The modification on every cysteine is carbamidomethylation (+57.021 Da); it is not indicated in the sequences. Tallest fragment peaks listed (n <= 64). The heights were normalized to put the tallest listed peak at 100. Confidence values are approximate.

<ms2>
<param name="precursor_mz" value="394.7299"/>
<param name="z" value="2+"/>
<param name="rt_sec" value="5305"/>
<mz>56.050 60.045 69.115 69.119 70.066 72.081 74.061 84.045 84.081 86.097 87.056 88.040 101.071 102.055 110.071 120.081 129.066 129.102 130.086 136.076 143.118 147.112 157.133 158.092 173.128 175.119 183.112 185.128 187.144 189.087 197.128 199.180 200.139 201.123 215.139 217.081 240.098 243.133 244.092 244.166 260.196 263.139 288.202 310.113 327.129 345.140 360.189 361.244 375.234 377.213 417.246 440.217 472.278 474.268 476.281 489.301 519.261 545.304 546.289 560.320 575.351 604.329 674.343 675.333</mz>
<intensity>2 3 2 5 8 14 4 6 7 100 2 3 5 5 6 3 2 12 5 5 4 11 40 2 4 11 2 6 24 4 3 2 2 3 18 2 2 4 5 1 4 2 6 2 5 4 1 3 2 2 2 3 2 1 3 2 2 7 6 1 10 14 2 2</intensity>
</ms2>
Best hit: ALDQTLK - near certain
PTMs: none | Formula: C34H61N9O12 | Precursor error: +1.6 ppm | Intensity explained: 65% | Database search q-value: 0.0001 | Protein's organism: Danio rerio | Residues whose order the peaks leave open: A1-L2
Assignments: 147.112 -> y1, 260.196 -> y2, 361.244 -> y3, 489.301 -> y4, 604.329 -> y5, 185.128 -> b2, 129.102 -> y1-H2O, 130.086 -> y1-NH3, 472.278 -> y4-NH3, 157.133 -> a2, 187.144 -> int. TL-CO, 197.128 -> int. TL-H2O, 215.139 -> int. TL, 244.092 -> int. DQ, 327.129 -> int. DQT-H2O, 345.140 -> int. DQT, 74.061 -> Imm-T, 84.045 -> Imm-Q-NH3, 84.081 -> Imm-K-NH3, 86.097 -> Imm-L/I, 88.040 -> Imm-D, 101.071 -> Imm-Q

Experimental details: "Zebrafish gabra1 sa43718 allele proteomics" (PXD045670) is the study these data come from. Organism: Danio rerio. The digestion used trypsin. Mass spectrometer used: Q Exactive.